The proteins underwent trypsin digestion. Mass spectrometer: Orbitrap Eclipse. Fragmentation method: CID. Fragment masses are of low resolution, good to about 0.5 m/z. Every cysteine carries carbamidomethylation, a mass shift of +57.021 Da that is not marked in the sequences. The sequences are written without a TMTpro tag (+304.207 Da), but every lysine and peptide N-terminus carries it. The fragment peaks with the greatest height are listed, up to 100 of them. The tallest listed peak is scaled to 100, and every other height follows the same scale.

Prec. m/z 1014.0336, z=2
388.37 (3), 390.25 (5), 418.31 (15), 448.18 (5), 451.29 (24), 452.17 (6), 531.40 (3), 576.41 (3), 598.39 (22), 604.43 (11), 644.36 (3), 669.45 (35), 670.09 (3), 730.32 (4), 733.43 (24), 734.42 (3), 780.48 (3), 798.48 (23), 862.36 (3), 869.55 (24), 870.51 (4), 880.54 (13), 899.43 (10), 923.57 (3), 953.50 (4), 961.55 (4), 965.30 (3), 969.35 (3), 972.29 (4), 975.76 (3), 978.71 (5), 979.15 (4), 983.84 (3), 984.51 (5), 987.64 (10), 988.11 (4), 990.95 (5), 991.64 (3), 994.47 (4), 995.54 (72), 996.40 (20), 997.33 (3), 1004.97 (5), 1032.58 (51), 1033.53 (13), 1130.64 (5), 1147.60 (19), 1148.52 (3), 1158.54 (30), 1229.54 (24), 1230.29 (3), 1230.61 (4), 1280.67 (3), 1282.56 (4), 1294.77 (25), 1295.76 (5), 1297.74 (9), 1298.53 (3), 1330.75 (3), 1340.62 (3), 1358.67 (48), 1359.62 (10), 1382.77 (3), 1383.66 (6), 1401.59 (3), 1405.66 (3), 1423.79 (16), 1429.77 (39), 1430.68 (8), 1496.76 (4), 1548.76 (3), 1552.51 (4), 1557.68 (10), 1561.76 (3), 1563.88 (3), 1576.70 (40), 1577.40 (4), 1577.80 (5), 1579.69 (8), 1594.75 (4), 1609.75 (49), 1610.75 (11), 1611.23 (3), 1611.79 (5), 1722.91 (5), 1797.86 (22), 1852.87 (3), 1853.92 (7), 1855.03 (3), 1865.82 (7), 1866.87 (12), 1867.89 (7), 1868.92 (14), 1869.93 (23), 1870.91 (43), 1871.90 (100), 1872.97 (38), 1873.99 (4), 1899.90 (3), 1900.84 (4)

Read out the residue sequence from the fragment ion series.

The precursor ion (m/z 1014.0336, charge 2+) has a neutral mass of 2026.053 Da.

y series (read from the C-terminus; start 19.018, water plus a proton):
y1 451.29: +432.27 = K(+304.21)
y2 598.39: +147.10 = F
y3 669.45: +71.06 = A
y4 798.48: +129.03 = E
y5 869.55: +71.07 = A
y6 1032.58: +163.03 = Y
y7 1147.60: +115.02 = D
y8 1294.77: +147.17 = F
y9 1423.79: +129.02 = E
y(n) 1609.75: +185.96 = a gap that could be W, or A + D, or E + G, or S + V
Gap between the last y ion and the whole peptide (MH+): 417.31 = L/I with the terminal +304.21

b series, N-terminal end first, starting from the mass of a proton (1.007):
b1 418.31: +417.30 = L/I with the terminal +304.21
b(n) 604.43: +186.12 = a gap that could be W, or A + D, or E + G, or S + V
b(n) 733.43: +129.00 = E
b(n) 880.54: +147.11 = F
b(n) 995.54: +115.00 = D
b(n) 1158.54: +163.00 = Y
b(n) 1229.54: +71.00 = A
b(n) 1358.67: +129.13 = E
b(n) 1429.77: +71.10 = A
b(n) 1576.70: +146.93 = F
Spacing between the final b ion and MH+ minus water: 432.35 = K(+304.21)

Putting the steps together: L{186.12}EFDYAEAFK. This is not a full sequence. Leu and Ile weigh the same, so both are written L.

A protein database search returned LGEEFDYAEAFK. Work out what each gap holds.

Gap 186.12 -> GE (186.064)
The peptide's calculated mass is 2026.054 Da.

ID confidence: almost certain
Annotated peaks: 390.25 (a1); 418.31 (b1); 451.29 (y1); 452.17 (y1 13C); 576.41 (a3); 598.39 (y2); 604.43 (b3); 669.45 (y3); 733.43 (b4); 734.42 (b4 13C); 780.48 (y4-18); 798.48 (y4); 869.55 (y5); 870.51 (y5 13C); 880.54 (b5); 995.54 (b6); 996.40 (b6 13C); 1032.58 (y6); 1033.53 (y6 13C); 1147.60 (y7); 1148.52 (y7 13C); 1158.54 (b7); 1229.54 (b8); 1294.77 (y8); 1295.76 (y8 13C); 1340.62 (b9-18); 1358.67 (b9); 1359.62 (b9 13C); 1405.66 (y9-18); 1423.79 (y9); 1429.77 (b10); 1430.68 (b10 13C); 1548.76 (a11); 1576.70 (b11); 1609.75 (y11); 1610.75 (y11 13C)